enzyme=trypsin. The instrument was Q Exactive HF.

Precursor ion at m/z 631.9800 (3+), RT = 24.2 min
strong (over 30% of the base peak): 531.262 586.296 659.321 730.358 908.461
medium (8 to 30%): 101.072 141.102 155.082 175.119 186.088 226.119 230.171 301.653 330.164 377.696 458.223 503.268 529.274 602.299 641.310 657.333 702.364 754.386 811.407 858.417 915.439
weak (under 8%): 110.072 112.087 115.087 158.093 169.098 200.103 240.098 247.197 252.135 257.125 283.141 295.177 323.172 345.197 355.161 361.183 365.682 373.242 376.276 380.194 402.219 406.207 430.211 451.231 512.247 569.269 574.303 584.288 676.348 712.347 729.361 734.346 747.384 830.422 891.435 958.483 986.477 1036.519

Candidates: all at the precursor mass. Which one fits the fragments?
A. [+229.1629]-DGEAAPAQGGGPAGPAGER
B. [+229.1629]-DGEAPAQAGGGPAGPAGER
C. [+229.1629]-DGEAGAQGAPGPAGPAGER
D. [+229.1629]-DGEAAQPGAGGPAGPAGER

C: [+229.1629]-DGEAGAQGAPGPAGPAGER. Ion types: b and y; matched: 13 for A, 13 for B, 20 for C and 13 for D.

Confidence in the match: confident
Fragment ions:
175.119	y1
361.183	y3
529.274	y5
586.296	y6
657.333	y7
754.386	y8
377.696	y8^2
811.407	y9
406.207	y9^2
908.461	y10
1036.519	y12
345.197	b1
402.219	b2
531.262	b3
602.299	b4
659.321	b5
730.358	b6
858.417	b7
915.439	b8
986.477	b9
158.093	y1-NH3
512.247	y5-NH3
569.269	y6-NH3
891.435	y10-NH3
584.288	b4-H2O
641.310	b5-H2O
712.347	b6-H2O
503.268	a3
574.303	a4
702.364	a6
830.422	a7
958.483	a9
141.102	int AP-CO
155.082	int PG
169.098	int AP
186.088	int QG
200.103	int AQ
226.119	int GAP
252.135	int PGP
257.125	int GAQ
283.141	int GAPG
323.172	int APGP
355.161	int PAGE
380.194	int PGPAG
451.231	int PAGPAG
101.072	immonium Q
112.087	immonium R-NH3
230.171	intact tag